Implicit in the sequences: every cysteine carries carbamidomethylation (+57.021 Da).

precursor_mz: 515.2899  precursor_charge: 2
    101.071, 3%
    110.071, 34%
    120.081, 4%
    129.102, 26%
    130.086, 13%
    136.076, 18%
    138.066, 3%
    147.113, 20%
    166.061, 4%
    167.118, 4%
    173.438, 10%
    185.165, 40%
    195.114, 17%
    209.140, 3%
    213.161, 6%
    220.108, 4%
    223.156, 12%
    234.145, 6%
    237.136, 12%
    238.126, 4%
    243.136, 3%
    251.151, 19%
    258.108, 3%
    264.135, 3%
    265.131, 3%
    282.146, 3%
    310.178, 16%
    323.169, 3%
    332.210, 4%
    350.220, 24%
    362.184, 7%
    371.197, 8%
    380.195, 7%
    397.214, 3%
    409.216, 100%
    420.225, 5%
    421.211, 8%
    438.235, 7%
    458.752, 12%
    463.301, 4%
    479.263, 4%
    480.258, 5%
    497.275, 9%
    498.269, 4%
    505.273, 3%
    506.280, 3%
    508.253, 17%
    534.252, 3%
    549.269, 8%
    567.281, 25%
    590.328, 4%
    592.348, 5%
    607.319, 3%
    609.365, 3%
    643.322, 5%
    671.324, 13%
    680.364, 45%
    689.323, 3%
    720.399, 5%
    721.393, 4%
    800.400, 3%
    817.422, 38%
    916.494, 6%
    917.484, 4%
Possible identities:
* IVHLEQYK (99%)
Mods: none
Theoretical neutral mass: 1028.5655 Da
Mass error: -0.2 ppm
Share of listed intensity explained: 81%
Bond coverage: 7 of 7
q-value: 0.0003
From protein: ABC transporter, ATP-binding protein (HMPREF0397_0119, D5RA84)
Neutral mass: 1028.565 Da
Order taken from the database: none
Ion assignments: 101.071 (immonium Q), 110.071 (immonium H), 129.102 (y1-H2O+), 130.086 (y1-NH3+), 136.076 (immonium Y), 147.113 (y1+), 185.165 (a2+), 209.140 (int. VH-CO), 213.161 (b2+), 223.156 (int. HL-CO), 237.136 (int. VH), 243.136 (int. LE), 251.151 (int. HL), 258.108 (int. EQ), 310.178 (y2+), 332.210 (b3-H2O+), 350.220 (b3+), 362.184 (int. HLE-H2O), 371.197 (int. LEQ), 380.195 (int. HLE), 409.216 (y6++), 420.225 (y3-H2O+), 421.211 (y3-NH3+), 438.235 (y3+), 458.752 (y7++), 463.301 (b4+), 479.263 (int. VHLE), 506.280 (precursor-H2O++), 508.253 (int. HLEQ), 549.269 (y4-H2O+), 567.281 (y4+), 592.348 (b5+), 680.364 (y5+), 720.399 (b6+), 800.400 (y6-NH3+), 817.422 (y6+), 916.494 (y7+)

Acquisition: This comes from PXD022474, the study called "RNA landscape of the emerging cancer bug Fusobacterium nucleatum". The specimen is from Fusobacterium nucleatum subsp. nucleatum ATCC 23726. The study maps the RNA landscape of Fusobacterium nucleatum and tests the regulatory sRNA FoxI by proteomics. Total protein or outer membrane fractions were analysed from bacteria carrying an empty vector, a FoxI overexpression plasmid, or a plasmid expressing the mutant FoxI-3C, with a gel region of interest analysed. Recorded for this sample: strain: ATCC 23726. The protease here was trypsin. The measurements used Orbitrap Fusion as the mass spectrometer and HCD for fragmentation.